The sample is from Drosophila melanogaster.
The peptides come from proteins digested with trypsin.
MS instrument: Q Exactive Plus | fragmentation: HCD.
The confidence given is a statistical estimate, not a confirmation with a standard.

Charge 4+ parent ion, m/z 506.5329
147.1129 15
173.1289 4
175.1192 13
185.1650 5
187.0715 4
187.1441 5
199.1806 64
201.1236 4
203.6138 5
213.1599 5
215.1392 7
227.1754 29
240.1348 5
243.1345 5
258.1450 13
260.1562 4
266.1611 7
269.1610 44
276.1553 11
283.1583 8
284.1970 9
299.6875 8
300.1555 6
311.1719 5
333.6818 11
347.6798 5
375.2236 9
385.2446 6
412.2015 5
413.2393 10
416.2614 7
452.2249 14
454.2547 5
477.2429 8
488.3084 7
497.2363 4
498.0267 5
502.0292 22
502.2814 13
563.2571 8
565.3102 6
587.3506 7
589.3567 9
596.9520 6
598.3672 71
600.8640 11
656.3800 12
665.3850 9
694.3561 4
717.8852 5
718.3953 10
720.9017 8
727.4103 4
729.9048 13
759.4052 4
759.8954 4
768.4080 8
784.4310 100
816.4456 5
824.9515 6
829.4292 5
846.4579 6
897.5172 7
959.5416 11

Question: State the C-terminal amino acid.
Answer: Lysine, symbol K.

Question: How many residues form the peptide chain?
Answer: A total of 17 residues.

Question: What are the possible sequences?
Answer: HKGELEELKLQETLVEK
ID confidence: almost certain, 99%

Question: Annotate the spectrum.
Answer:
| m/z | ion |
|---|---|
| 147.1129 | y1+ |
| 258.1450 | y2-H2O+ |
| 266.1611 | b2+ |
| 276.1553 | y2+ |
| 283.1583 | b5++ |
| 300.1555 | int(GEL) |
| 347.6798 | b6++ |
| 375.2236 | y3+ |
| 412.2015 | b7++ |
| 452.2249 | b4+ |
| 488.3084 | y4+ |
| 502.0292 | prec-H2O++++ |
| 502.2814 | prec-NH3++++ |
| 565.3102 | b5+ |
| 589.3567 | y5+ |
| 600.8640 | y10++ |
| 656.3800 | y11-H2O++ |
| 665.3850 | y11++ |
| 694.3561 | b6+ |
| 717.8852 | b12++ |
| 718.3953 | y6+ |
| 720.9017 | y12-H2O++ |
| 729.9048 | y12++ |
| 759.4052 | b13-H2O++ |
| 759.8954 | b13-NH3++ |
| 768.4080 | b13++ |
| 824.9515 | b14++ |
| 829.4292 | y7-NH3+ |
| 846.4579 | y7+ |
| 959.5416 | y8+ |

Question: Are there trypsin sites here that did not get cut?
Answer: Yes, 2: after K2 and K9.

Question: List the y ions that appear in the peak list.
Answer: y1, y2, y3, y4, y5, y6, y7, y8, y10, y11 and y12.